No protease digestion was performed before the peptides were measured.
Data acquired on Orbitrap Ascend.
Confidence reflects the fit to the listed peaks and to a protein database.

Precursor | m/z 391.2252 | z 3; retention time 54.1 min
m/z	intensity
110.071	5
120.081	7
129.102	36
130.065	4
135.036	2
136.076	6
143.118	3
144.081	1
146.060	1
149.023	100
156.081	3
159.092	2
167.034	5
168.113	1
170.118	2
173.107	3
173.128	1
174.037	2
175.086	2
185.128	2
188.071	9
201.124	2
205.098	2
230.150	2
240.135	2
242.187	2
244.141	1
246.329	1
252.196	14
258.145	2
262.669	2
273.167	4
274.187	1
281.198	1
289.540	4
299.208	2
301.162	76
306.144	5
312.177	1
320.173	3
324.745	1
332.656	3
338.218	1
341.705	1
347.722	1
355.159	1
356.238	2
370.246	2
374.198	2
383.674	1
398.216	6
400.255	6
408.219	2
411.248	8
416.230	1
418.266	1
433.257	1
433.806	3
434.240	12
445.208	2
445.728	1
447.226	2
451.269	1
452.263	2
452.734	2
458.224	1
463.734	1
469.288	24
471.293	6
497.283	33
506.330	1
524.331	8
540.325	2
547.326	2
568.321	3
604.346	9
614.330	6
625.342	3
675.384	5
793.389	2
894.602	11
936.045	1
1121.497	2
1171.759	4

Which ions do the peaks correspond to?
* 205.098 = y1
* 306.144 = y2
* 434.240 = y3
* 547.326 = y4
* 604.346 = y5
* 675.384 = y6
* 244.141 = b2
* 301.162 = b3
* 398.216 = b4
* 497.283 = b5
* 568.321 = b6
* 625.342 = b7
* 416.230 = y3-H2O
* 273.167 = a3
* 469.288 = a5
* 540.325 = a6
* 299.208 = internal GIK
* 370.246 = internal AGIK
* 400.255 = internal GIKT
* 159.092 = immonium W

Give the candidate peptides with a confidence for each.
RSGPVAGIKTW
Confidence: 0.99
Close rivals: none

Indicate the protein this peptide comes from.
Utrophin (UTRN, P46939), residues 1084 to 1094.